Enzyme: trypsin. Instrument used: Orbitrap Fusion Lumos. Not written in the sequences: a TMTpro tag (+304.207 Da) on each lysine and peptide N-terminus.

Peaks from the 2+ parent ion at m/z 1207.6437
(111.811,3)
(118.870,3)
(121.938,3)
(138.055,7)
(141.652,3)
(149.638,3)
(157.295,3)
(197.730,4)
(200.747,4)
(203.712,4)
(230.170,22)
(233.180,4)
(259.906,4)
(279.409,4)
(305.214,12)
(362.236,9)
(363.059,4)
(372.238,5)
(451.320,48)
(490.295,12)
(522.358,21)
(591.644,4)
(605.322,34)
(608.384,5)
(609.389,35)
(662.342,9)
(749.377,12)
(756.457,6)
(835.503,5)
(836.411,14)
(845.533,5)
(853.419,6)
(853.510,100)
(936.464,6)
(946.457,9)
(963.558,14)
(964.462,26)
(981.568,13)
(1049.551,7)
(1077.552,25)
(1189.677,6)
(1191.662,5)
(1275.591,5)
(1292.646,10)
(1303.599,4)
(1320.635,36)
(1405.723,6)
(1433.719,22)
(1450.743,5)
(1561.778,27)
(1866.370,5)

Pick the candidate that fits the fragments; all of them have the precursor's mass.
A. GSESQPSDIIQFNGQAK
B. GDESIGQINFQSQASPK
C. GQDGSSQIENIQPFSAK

The peptide is GQDGSSQIENIQPFSAK (C). How many b and y ions match? 3 for A, 2 for B and 17 for C.

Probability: 99%
Marked peaks: y_5 at 853.510, y_1 at 451.320, b_10 at 1320.635, y_3 at 609.389, b_3 at 605.322, b_12 at 1561.778, b_7 at 964.462, b_8 at 1077.552, b_11 at 1433.719, y_2 at 522.358, y_6-H2O at 963.558, b_6 at 836.411, y_6 at 981.568, b_5 at 749.377, b_2 at 490.295, intact tag at 305.214, a_10 at 1292.646, b_1 at 362.236, b_4 at 662.342, b_7-H2O at 946.457, a_8 at 1049.551, y_4 at 756.457, a_11 at 1405.723, y_8-NH3 at 1191.662, y_5-H2O at 835.503, b_10-NH3 at 1303.599